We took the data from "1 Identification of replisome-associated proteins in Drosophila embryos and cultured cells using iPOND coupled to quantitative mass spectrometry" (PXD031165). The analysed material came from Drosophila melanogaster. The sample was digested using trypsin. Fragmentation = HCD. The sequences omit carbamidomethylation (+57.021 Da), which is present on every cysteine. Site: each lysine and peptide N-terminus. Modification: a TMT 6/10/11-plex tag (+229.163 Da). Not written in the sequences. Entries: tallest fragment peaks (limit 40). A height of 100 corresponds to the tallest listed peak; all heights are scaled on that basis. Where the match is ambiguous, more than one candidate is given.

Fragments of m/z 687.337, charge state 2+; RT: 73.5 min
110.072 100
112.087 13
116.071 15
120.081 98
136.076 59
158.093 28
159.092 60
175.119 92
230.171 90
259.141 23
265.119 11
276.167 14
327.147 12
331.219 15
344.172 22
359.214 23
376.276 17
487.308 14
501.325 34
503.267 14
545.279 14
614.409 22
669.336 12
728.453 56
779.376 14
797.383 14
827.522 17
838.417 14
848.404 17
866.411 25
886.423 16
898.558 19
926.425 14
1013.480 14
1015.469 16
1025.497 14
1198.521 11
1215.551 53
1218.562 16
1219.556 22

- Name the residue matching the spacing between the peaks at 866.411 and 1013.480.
  Gap: 147.069 | Match: phenylalanine (F) | Residue mass: 147.068

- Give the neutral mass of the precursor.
  Neutral mass = 2 × (m/z − 1.00728) = 1372.659 Da.

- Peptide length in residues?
  The peptide is 9 residues long.

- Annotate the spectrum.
    175.119 y1+ +R
  886.423 y7+
  1015.469 y8+ +Q[Deamidated]
  359.214 b1+ +E
  545.279 b3+ +Q[Deamidated]G
  779.376 b5+ +FS
  866.411 b6+ +S
  1013.480 b7+ +F
  158.093 y1-NH3+
  344.172 y2-NH3+
  848.404 b6-H2O+
  331.219 a1+
  838.417 a6+
  112.087 imm R-NH3
  120.081 imm F
  159.092 imm W
  230.171 cleaved tag

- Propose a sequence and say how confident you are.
  EQ[Deamidated]GFSSFWR
P(correct): 0.99

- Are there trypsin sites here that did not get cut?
  Count: 0.